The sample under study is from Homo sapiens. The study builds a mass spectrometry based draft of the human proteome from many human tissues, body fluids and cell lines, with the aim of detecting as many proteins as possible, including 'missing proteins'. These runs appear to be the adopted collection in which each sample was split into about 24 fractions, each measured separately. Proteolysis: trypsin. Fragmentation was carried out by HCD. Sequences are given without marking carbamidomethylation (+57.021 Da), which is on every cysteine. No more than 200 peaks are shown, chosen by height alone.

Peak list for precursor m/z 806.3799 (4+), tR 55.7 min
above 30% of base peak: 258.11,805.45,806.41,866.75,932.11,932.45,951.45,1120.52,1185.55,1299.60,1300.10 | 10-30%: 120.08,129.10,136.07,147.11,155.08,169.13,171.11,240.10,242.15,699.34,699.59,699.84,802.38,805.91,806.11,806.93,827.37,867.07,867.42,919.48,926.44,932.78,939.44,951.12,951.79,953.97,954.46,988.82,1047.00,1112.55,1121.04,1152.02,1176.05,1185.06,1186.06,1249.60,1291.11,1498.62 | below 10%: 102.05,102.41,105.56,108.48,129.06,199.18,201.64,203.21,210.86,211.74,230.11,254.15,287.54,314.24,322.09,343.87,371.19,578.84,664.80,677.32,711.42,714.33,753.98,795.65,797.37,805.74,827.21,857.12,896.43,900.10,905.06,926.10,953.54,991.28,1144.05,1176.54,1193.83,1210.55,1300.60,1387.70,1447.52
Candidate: EQLGPVTQEFWDNLEKETEGLRQEMSK with an M+1 precursor - 0.80; or EQLGPVTQ(+0.98)EFWDNLEKETEGLRQEMSK - 0.10
Protein's organism: Homo sapiens
Neutral mass: 3221.490 Da (M+1 peak)
Marked peaks (best match): {"102.05": "a1", "120.08": "imm(F)", "129.10": "y1-H2O", "147.11": "y1", "155.08": "internal GP", "230.11": "a2", "240.10": "b2-H2O", "242.15": "internal QL", "254.15": "internal GPV", "258.11": "b2", "371.19": "b3", "866.75": "y21+++", "867.42": "b22+++", "896.43": "y15++", "932.11": "y23+++", "951.12": "y24+++", "951.45": "y24+++ isotope", "951.79": "y24+++ 2nd isotope", "953.97": "y16++", "988.82": "y25+++", "1047.00": "y17++", "1112.55": "b10-NH3", "1120.52": "y18++", "1176.05": "y19-H2O++", "1176.54": "y19-H2O++ isotope", "1185.06": "y19++", "1185.55": "y19++ isotope", "1186.06": "y19++ 2nd isotope", "1291.11": "y21-NH3++", "1299.60": "y21++", "1300.10": "y21++ isotope", "1300.60": "y21++ 2nd isotope"}